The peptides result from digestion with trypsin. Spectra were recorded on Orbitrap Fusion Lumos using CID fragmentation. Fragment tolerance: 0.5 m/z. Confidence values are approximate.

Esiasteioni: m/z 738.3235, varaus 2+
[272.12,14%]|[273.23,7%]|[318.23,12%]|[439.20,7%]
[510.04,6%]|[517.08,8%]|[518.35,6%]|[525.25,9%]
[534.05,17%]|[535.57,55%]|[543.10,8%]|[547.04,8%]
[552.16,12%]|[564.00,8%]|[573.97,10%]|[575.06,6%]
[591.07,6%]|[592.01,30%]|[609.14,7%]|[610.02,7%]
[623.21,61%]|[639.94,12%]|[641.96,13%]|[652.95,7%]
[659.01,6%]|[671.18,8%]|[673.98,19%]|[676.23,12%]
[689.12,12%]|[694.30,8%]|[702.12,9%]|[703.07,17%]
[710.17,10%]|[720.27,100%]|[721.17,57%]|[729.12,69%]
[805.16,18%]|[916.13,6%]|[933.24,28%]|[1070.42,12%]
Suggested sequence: EYIHQEEENER
Chance of being right: 99%
Formula: C61H90N18O25
Calculated monoisotopic mass: 1474.6325 Da
Explained intensity: 40%
Bond coverage: 7 of 10
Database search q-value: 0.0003
Fragment assignments: {"525.25": "b4-H2O", "535.57": "y8^2", "543.10": "b4", "547.04": "y4", "592.01": "y9^2", "659.01": "y5-NH3", "671.18": "b5", "673.98": "y10^2", "676.23": "y5", "729.12": "precursor-H2O^2", "805.16": "y6", "916.13": "y7-NH3", "933.24": "y7", "1070.42": "y8"}